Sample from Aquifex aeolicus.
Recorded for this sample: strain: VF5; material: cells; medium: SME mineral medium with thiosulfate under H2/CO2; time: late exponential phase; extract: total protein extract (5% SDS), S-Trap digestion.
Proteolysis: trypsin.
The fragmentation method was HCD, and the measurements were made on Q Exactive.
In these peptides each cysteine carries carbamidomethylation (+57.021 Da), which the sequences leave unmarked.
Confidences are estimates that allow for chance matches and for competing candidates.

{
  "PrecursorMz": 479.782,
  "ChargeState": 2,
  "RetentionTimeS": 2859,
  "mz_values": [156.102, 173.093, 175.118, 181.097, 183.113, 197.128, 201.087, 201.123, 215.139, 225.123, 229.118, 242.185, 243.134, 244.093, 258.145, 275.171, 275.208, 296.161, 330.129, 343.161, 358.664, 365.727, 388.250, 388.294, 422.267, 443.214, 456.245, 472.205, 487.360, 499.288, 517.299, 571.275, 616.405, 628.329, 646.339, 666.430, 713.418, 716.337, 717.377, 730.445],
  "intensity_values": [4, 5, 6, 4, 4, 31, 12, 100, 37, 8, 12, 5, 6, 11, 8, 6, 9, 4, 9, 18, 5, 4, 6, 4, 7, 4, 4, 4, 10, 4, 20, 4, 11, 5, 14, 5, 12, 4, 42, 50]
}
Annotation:
a2 201.123
b2 229.118
int. LK 242.185
int. NE 244.093
y2 275.208
b3 343.161
y6++ 365.727
y3 388.294
y7++ 422.267
int. INEV 456.245
b4 472.205
y4 487.360
b5 571.275
y5 616.405
y6-NH3 713.418
y6 730.445
Top candidate: DINEVLKK
Confidence in the match: 0.99
Mods: none
Chemical formula: C42H75N11O14
Theoretical neutral mass: 957.5495 Da
Protein: Large ribosomal subunit protein uL1 (rplA, O67759)
Termini: one end was not made by the enzyme
Residues whose order the peaks leave open: none